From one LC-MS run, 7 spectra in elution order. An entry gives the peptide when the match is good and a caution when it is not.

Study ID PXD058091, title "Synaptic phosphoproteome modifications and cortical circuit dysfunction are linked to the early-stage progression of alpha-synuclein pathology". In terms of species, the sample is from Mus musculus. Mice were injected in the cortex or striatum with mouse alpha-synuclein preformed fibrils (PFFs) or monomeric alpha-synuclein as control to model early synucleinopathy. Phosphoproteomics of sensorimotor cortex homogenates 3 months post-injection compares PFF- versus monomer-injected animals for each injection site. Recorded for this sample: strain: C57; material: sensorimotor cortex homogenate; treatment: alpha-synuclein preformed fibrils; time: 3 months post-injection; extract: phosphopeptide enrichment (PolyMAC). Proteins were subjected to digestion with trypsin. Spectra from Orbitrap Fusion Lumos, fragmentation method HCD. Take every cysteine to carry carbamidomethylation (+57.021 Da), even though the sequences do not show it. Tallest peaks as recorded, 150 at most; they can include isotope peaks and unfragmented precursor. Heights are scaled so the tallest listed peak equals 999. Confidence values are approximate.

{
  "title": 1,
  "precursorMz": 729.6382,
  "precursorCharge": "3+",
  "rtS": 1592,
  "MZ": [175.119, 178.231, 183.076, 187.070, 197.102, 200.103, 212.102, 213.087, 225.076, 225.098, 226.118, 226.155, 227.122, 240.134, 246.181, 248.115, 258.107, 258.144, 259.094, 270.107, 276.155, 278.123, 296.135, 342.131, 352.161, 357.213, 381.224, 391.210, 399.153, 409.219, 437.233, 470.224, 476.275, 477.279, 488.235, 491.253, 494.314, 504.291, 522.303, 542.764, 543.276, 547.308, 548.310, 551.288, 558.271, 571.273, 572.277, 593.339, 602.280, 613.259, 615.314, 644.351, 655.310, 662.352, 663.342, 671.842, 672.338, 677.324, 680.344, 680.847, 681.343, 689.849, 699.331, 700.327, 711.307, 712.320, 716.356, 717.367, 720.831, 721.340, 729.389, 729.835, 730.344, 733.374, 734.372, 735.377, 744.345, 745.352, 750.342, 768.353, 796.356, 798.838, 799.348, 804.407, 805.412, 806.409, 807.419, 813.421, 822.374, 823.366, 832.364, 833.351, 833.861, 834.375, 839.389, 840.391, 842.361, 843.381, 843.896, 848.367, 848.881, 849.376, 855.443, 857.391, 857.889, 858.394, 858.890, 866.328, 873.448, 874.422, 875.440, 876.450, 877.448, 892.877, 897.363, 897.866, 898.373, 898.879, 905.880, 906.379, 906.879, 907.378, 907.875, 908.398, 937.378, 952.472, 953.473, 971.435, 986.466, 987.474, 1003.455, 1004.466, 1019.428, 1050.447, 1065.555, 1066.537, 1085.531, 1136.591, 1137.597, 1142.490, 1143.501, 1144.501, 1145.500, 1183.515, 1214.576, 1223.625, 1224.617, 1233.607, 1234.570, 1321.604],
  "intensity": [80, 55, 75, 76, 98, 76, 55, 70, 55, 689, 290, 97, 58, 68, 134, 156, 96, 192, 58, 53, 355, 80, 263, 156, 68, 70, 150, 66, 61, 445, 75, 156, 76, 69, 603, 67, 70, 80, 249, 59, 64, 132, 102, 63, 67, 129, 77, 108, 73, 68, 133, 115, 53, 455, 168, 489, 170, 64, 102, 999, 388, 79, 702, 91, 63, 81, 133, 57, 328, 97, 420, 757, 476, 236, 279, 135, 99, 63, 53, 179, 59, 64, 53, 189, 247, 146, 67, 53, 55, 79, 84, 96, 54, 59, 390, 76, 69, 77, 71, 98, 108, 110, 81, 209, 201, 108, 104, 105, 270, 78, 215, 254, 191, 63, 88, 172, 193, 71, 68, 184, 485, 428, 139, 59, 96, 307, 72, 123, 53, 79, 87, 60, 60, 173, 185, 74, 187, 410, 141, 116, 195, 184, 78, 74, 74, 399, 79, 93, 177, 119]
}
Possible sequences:
* AQENYEGGEEVS(+79.97)PPQTKDQ isolated at M+1 (doubtful)
What each peak is: {"183.076": "b2-NH3", "200.103": "b2", "491.253": "y4", "602.280": "y5-NH3", "677.324": "y13-H3PO4^2", "699.331": "y6-NH3", "716.356": "y6", "813.421": "y7", "823.366": "y15-H3PO4^2", "971.435": "b18-H3PO4^2"}

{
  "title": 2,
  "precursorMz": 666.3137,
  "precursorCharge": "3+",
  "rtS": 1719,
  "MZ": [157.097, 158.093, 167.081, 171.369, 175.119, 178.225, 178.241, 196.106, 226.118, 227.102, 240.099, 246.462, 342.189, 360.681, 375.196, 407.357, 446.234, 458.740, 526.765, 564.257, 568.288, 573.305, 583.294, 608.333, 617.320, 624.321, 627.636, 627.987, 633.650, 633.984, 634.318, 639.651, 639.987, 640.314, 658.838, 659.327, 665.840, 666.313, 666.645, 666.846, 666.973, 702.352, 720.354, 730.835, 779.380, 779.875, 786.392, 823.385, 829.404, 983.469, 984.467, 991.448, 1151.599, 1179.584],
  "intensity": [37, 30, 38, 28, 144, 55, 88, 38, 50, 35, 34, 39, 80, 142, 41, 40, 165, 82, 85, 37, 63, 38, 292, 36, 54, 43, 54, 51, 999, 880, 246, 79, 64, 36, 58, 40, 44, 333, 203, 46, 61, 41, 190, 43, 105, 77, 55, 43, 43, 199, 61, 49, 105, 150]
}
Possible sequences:
* AGGRPPSYAGS(+79.97)PVHHAAER (fairly confident)
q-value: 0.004
Taxon: Mus musculus
What each peak is: {"158.093": "a3", "175.119": "y1", "342.189": "b4", "360.681": "y6^2", "375.196": "y3", "446.234": "y4", "458.740": "y8^2", "583.294": "y5", "633.650": "p-H3PO4^3", "633.984": "p-H3PO4^3 isotope", "634.318": "p-H3PO4^3 2nd isotope", "666.313": "p^3", "666.645": "p^3 isotope", "702.352": "y6-H2O", "720.354": "y6", "779.380": "y15-H3PO4^2", "779.875": "y15-H3PO4^2 isotope", "786.392": "b8", "983.469": "b11-H3PO4", "984.467": "b11-H3PO4 isotope", "1179.584": "b13-H3PO4"}

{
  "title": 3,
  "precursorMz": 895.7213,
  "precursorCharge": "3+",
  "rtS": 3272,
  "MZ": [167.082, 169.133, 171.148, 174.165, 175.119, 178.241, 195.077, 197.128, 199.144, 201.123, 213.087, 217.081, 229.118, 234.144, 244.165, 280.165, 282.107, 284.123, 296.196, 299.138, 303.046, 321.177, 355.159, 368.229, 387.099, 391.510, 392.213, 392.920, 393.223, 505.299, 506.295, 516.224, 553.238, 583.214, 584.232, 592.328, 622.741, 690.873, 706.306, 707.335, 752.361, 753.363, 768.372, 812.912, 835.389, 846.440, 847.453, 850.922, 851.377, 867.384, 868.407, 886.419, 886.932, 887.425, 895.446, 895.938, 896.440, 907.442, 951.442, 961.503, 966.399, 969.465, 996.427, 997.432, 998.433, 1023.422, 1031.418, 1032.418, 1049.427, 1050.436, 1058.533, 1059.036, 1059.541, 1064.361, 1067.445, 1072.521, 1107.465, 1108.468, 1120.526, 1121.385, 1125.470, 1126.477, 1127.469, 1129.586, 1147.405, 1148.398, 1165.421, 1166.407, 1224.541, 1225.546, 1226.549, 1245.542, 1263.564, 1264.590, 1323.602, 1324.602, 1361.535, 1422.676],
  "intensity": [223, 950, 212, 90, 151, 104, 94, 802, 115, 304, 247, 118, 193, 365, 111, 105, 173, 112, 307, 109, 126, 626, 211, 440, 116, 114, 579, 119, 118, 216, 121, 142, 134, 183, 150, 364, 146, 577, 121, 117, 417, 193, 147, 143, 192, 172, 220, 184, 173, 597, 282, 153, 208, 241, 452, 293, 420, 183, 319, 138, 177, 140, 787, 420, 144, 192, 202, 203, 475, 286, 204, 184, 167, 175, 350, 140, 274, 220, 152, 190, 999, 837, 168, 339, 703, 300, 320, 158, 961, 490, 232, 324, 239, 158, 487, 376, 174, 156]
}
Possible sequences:
* KGS(+79.97)ISS(+79.97)TQDTPVVVEEDCSLASSK isolated at M+1 (tentative)
* KGS(+79.97)ISST(+79.97)QDTPVVVEEDCSLASSK isolated at M+1 (doubtful)
* KGSIS(+79.97)S(+79.97)TQDTPVVVEEDCSLASSK isolated at M+1 (doubtful)
* KGS(+79.97)IS(+79.97)STQDTPVVVEEDCSLASSK isolated at M+1 (doubtful)
Taxon: Mus musculus
What each peak is for the leading candidate: {"169.133": "PV-CO internal", "171.148": "VV-CO internal", "197.128": "PV internal", "199.144": "VV internal", "201.123": "IS internal", "217.081": "DT internal", "229.118": "VE internal", "234.144": "y2", "296.196": "PVV internal", "321.177": "y3", "368.229": "b4-H3PO4", "392.213": "y4", "505.299": "y5", "553.238": "b5", "583.214": "b10^2", "592.328": "y6", "622.741": "b11-H2O^2", "752.361": "y7", "753.363": "y7 isotope", "867.384": "y8", "868.407": "y16^2", "966.399": "b9-H3PO4", "996.427": "y9", "997.432": "y9 isotope", "998.433": "y9 2nd isotope", "1064.361": "b9", "1067.445": "b10-H3PO4", "1107.465": "y10-H2O", "1108.468": "y10-H2O isotope", "1125.470": "y10", "1126.477": "y10 isotope", "1147.405": "b10-H2O", "1148.398": "b10-H2O isotope", "1165.421": "b10", "1224.541": "y11", "1225.546": "y11 isotope", "1226.549": "y11 2nd isotope", "1263.564": "b12-H3PO4", "1323.602": "y12", "1324.602": "y12 isotope", "1361.535": "b12", "1422.676": "y13"}

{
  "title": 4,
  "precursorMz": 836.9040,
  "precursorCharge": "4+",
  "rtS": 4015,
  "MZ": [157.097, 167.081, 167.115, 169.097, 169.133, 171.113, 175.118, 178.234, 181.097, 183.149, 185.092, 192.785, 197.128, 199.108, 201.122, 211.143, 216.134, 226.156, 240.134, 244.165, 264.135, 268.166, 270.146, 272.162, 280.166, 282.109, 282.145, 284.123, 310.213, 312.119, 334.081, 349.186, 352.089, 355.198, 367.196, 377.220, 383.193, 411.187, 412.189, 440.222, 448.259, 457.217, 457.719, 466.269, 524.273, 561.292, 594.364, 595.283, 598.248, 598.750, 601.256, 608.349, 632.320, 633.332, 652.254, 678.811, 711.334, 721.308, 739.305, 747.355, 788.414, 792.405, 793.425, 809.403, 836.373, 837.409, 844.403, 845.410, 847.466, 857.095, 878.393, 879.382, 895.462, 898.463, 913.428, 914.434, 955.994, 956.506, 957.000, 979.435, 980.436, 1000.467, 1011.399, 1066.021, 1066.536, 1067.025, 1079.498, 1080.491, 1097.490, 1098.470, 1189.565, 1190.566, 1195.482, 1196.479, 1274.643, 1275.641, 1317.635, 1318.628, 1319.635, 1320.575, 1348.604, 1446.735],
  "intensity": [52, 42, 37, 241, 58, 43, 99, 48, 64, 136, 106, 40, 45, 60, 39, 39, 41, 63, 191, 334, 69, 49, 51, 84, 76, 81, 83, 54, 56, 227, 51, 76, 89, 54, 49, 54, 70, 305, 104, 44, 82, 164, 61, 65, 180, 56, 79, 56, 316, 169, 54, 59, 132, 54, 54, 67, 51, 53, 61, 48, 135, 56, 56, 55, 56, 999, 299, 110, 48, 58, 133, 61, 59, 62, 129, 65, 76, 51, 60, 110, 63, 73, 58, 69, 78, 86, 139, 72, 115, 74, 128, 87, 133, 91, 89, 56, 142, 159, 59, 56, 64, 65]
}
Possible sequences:
* TPASSSETARPSNS(+79.97)PPLPPSLPLTGTAEEESR isolated at M+1 (doubtful)
* TPAS(+79.97)SSETARPSNSPPLPPSLPLTGTAEEESR isolated at M+1 (doubtful)
* TPASSS(+79.97)ETARPSNSPPLPPSLPLTGTAEEESR isolated at M+1 (doubtful)
* TPASS(+79.97)SETARPSNSPPLPPSLPLTGTAEEESR isolated at M+1 (doubtful)
What each peak is for the leading candidate: {"171.113": "a2", "175.118": "y1", "181.097": "b2-H2O", "199.108": "b2", "270.146": "b3", "411.187": "y7^2", "595.283": "y11^2", "792.405": "y15^2", "878.393": "y8", "979.435": "y9", "980.436": "y9 isotope", "1189.565": "y11", "1190.566": "y11 isotope"}

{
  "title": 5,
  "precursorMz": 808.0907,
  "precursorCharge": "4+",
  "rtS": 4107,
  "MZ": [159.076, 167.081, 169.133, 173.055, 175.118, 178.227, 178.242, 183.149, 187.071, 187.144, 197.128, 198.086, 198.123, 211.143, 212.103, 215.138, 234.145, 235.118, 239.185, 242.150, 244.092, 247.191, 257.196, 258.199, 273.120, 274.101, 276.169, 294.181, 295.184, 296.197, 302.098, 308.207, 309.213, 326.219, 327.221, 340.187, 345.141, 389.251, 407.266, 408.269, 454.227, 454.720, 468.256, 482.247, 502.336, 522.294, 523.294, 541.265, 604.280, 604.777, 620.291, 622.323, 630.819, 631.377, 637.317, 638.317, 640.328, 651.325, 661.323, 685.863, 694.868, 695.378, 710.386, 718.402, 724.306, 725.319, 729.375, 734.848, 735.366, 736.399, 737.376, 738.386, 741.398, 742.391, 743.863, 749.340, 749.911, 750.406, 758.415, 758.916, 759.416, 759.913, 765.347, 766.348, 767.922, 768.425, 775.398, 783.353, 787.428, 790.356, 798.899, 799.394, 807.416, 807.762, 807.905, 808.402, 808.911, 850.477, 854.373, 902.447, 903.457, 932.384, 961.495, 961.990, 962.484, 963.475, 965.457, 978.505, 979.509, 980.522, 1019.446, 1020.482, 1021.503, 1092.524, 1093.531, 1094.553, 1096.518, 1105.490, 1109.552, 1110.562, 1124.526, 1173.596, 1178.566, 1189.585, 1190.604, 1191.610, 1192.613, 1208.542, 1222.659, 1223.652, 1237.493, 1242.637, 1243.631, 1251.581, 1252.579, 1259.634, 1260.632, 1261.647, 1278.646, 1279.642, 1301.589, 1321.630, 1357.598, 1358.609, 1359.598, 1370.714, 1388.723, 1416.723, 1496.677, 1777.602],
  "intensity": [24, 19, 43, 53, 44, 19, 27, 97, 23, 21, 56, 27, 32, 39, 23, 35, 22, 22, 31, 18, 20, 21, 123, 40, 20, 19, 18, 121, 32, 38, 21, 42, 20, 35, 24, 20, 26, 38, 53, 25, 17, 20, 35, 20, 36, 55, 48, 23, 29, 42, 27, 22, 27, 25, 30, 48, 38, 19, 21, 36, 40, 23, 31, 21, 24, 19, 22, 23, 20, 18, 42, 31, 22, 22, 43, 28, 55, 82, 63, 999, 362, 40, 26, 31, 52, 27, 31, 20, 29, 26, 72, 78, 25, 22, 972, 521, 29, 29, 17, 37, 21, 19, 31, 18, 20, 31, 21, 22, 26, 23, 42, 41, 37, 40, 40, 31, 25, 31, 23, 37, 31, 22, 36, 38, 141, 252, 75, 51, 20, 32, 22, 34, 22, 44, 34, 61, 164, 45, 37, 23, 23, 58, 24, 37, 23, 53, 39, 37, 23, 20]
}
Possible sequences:
* DGEPIENEEEDDEKHIFSDDS(+79.97)SELTIR isolated at M+1 (tentative)
* DGEPIENEEEDDEKHIFSDDSS(+79.97)ELTIR isolated at M+1 (doubtful)
* DGEPIENEEEDDEKHIFS(+79.97)DDSSELTIR isolated at M+1 (doubtful)
Taxon: Mus musculus
What each peak is for the leading candidate: {"173.055": "b2", "175.118": "y1", "274.101": "a3", "302.098": "b3", "389.251": "y3", "502.336": "y4", "631.377": "y5", "718.402": "y6", "783.353": "p-H3PO4^4", "787.428": "y7-H3PO4", "902.447": "y8-H3PO4", "903.457": "y8-H3PO4 isotope", "1019.446": "y25^3", "1251.581": "y11-H3PO4", "1252.579": "y11-H3PO4 isotope"}

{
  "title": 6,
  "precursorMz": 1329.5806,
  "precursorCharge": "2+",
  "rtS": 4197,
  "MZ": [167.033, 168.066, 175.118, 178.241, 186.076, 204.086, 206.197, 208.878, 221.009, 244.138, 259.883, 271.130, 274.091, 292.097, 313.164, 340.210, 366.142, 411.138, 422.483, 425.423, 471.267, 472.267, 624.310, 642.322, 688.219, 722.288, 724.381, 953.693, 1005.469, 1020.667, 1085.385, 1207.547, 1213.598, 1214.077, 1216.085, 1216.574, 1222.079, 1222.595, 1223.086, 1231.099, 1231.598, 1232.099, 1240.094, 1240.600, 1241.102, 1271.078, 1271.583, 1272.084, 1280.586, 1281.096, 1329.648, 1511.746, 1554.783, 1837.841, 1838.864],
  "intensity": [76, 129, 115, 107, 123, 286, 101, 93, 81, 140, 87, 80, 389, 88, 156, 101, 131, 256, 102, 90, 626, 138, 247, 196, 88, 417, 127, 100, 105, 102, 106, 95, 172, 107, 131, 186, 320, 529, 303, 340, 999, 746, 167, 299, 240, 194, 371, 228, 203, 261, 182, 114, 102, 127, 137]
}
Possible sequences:
* SRS(+79.97)PVDSPVPASMFAPEPSS(+79.97)PGAAR isolated at M+1 (leaning)
* S(+79.97)RSPVDSPVPASMFAPEPSS(+79.97)PGAAR isolated at M+1 (doubtful)
* SRS(+79.97)PVDSPVPASMFAPEPS(+79.97)SPGAAR isolated at M+1 (doubtful)
Taxon: Mus musculus
What each peak is for the leading candidate: {"175.118": "y1", "244.138": "b2", "313.164": "b3-H3PO4", "411.138": "b3", "471.267": "y5", "472.267": "y5 isotope", "624.310": "b6-H3PO4", "722.288": "b6", "724.381": "y8-H3PO4", "1511.746": "b15-H3PO4"}

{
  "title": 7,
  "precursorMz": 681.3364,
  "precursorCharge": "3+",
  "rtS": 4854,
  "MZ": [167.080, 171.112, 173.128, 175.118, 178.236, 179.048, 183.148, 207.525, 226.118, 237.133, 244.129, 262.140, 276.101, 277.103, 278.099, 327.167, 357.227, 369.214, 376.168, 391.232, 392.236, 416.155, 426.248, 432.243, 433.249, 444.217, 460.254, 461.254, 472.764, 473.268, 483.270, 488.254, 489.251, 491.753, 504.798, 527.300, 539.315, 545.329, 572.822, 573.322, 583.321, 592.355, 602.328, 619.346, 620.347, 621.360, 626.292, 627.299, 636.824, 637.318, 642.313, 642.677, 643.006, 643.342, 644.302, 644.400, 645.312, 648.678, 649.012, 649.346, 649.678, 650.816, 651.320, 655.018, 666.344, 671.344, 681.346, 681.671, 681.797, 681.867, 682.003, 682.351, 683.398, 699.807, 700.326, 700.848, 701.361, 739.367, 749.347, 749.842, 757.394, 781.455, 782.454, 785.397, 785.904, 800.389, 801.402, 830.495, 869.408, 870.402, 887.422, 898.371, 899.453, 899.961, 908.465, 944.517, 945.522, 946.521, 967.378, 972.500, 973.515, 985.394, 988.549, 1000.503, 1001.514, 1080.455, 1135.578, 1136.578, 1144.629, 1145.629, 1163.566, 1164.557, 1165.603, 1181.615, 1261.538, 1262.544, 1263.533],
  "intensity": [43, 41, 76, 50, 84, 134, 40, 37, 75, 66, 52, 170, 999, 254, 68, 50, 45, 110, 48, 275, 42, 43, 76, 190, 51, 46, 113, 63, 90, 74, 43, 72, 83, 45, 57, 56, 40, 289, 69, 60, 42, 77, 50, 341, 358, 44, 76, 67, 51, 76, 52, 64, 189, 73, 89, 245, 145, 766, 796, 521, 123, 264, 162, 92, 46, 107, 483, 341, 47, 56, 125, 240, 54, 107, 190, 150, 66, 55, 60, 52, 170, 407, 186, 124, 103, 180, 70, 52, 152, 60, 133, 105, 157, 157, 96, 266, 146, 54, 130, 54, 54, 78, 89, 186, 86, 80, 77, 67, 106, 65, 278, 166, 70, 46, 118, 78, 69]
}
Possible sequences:
* RSLS(+79.97)TSGESLYHVLGLDK (tentative)
* RSLSTS(+79.97)GESLYHVLGLDK (doubtful)
* RSLST(+79.97)SGESLYHVLGLDK (doubtful)
* RS(+79.97)LSTSGESLYHVLGLDK (doubtful)
Taxon: Mus musculus
What each peak is for the leading candidate: {"171.112": "LG internal", "237.133": "HV internal", "244.129": "y2-H2O", "262.140": "y2", "357.227": "b3", "376.168": "b7-H2O^2", "391.232": "y7^2", "426.248": "b4-H3PO4", "432.243": "y4", "433.249": "y4 isotope", "444.217": "b9-H3PO4^2", "472.764": "y8^2", "473.268": "y8^2 isotope", "527.300": "b5-H3PO4", "545.329": "y5", "572.822": "y10^2", "573.322": "y10^2 isotope", "644.400": "y6", "648.678": "p-H3PO4^3", "649.012": "p-H3PO4^3 isotope", "649.346": "p-H3PO4^3 2nd isotope", "649.678": "p-H3PO4^3 3rd isotope", "650.816": "b12-H3PO4^2", "651.320": "b12-H3PO4^2 isotope", "671.344": "b7-H3PO4", "699.807": "b12^2", "700.848": "y13-NH3^2", "749.347": "b13^2", "749.842": "b13^2 isotope", "781.455": "y7", "782.454": "y7 isotope", "785.397": "b15-H3PO4^2", "785.904": "b15-H3PO4^2 isotope", "800.389": "b8-H3PO4", "887.422": "b9-H3PO4", "898.371": "b8", "899.453": "b17-H3PO4^2", "899.961": "b17-H3PO4^2 isotope", "944.517": "y8", "945.522": "y8 isotope", "946.521": "y8 2nd isotope", "967.378": "b9-H2O", "985.394": "b9", "1000.503": "b10-H3PO4", "1001.514": "b10-H3PO4 isotope", "1080.455": "b10-H2O", "1144.629": "y10", "1145.629": "y10 isotope", "1163.566": "b11-H3PO4", "1261.538": "b11", "1262.544": "b11 isotope"}